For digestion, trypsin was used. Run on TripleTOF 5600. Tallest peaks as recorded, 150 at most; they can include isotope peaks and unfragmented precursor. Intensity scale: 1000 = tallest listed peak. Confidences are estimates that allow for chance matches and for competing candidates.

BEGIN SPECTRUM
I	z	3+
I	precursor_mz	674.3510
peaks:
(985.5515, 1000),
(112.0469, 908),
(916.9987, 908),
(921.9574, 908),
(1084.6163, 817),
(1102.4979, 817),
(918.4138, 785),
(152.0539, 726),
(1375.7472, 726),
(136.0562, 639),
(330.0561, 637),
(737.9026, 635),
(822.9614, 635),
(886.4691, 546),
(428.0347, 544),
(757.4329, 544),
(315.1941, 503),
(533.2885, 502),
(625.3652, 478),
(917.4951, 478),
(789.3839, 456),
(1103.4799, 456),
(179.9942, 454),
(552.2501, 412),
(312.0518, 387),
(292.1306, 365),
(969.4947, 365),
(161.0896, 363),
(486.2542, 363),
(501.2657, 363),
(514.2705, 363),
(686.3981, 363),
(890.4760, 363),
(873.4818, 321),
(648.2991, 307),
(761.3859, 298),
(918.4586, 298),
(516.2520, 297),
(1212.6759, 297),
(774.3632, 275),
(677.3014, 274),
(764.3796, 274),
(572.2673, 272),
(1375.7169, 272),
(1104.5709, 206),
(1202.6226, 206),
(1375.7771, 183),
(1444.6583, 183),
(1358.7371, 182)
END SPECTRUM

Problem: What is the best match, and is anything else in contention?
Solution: TSSTGLVYQVVEAGKGEAPK
Confidence: 0.90

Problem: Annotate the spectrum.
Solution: 161.09: a2, 501.27: y5, 686.40: y7, 737.90: y14++, 757.43: y8, 822.96: y16++, 873.48: y17++, 886.47: y9, 917.00: y18++, 917.50: y18++ isotope, 985.55: y10, 1084.62: y11, 1212.68: y12, 1375.72: y13

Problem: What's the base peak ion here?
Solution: m/z 985.5515 is y10: the last 10 residues (VEAGKGEAPK), charge 1+.